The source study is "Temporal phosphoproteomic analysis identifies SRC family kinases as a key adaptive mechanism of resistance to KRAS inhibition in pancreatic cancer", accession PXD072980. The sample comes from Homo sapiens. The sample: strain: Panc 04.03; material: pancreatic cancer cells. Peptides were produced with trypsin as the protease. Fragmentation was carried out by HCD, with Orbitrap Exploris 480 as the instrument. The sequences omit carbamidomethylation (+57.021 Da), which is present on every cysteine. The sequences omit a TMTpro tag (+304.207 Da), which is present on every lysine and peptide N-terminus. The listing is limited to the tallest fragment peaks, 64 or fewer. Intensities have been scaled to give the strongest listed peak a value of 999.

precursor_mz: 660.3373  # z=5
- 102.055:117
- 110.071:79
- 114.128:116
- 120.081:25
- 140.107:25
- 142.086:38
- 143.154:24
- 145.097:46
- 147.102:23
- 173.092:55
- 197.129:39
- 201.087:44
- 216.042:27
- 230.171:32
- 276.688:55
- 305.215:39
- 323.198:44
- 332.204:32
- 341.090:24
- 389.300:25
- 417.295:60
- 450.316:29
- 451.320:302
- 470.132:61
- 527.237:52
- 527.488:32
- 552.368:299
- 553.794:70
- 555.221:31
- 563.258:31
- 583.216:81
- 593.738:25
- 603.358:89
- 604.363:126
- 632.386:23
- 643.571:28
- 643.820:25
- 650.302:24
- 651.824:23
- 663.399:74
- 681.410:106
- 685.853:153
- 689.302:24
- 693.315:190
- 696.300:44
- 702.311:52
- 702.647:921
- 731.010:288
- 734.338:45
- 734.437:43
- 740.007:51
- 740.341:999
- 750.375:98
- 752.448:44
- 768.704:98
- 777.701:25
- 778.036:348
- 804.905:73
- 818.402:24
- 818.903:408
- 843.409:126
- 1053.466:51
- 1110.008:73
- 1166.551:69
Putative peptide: IHGSAAREEDEHPY(ph)ELLLTAETK (confidence 99%)
Monoisotopic mass: 3296.6575 Da
Source protein: Ankyrin repeat and SAM domain-containing protein 1A (ANKS1A, Q92625)
Residues: 442-464
Neutral mass: 3296.650 Da
Ion assignments: {"imm E": 102.06, "imm H": 110.07, "int. TA-CO": 145.10, "int. TA": 173.09, "int. AE": 201.09, "imm Y(ph)": 216.04, "y2++": 276.69, "whole tag": 305.22, "y3-H2O++": 332.20, "int. PY(ph)": 341.09, "y1": 451.32, "int. PY(ph)E": 470.13, "y2": 552.37, "int. PY(ph)EL": 583.22, "y3-H2O": 663.40, "y3": 681.41, "b10++": 685.85, "int. PY(ph)ELL": 696.30, "b15+++": 702.65, "y4-H2O": 734.44, "b16+++": 740.34, "b11++": 750.38, "y4": 752.45, "b17+++": 778.04, "b12++": 818.90, "y18+++": 843.41, "b15++": 1053.47, "b16++": 1110.01, "b17++": 1166.55}